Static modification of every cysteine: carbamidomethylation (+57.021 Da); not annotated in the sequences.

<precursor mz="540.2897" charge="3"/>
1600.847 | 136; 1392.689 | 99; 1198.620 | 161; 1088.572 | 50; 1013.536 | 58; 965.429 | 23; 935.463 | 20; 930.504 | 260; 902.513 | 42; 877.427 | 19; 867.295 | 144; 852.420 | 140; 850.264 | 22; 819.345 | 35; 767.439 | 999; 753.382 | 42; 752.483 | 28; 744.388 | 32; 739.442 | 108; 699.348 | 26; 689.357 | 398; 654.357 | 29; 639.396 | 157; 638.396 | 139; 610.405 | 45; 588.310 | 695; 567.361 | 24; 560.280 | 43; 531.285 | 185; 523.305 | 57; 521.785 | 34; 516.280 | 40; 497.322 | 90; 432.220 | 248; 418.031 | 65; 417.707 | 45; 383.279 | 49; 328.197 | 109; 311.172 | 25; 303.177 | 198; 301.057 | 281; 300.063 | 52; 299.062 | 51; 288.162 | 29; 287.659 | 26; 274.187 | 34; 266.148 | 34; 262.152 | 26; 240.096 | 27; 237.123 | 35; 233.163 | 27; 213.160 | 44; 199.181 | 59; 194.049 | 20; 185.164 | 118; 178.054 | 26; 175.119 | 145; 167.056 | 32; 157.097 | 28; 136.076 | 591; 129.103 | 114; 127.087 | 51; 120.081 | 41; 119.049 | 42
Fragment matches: 175.119 = y1 +R; 303.177 = y2 +Q; 432.220 = y3 +E; 531.285 = y4 +V; 266.148 = y4²⁺; 588.310 = y5 +G; 689.357 = y6 +T; 852.420 = y7 +Y; 1392.689 = y12; 753.382 = y13²⁺ +I; 383.279 = b3 +IIR; 567.361 = b5 +PS; 638.396 = b6 +A; 767.439 = b7 +E; 930.504 = b8 +Y; 516.280 = b9²⁺ +T; 1088.572 = b10 +G; 417.707 = y7-H2O²⁺; 744.388 = y13-H2O²⁺; 1013.536 = b9-H2O; 199.181 = a2; 610.405 = a6; 739.442 = a7; 902.513 = a8; 129.103 = int GV-CO; 157.097 = int GV; 136.076 = imm(Y)
Match: IIRPSAEYTGVEQR [99%]
Mods: none
Elemental formula: C70H115N21O23
Monoisotopic mass: 1617.8475 Da
Precursor mass error: -0.1 ppm
Backbone bonds with an ion: 12 of 13
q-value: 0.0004
Neutral mass: 1617.847 Da

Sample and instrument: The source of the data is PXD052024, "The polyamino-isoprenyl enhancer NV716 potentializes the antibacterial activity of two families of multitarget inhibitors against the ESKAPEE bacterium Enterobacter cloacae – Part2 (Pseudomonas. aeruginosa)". The sample was obtained from Pseudomonas aeruginosa BWHPSA046. The sample: strain: PAO1; material: total cell lysate; extract: streptavidin enrichment of desthiobiotin-clicked proteins. Digestion of the proteins employed trypsin. Data acquired on Q Exactive Plus. Fragment peaks have been charge-reduced to 1+ wherever their charge could be determined.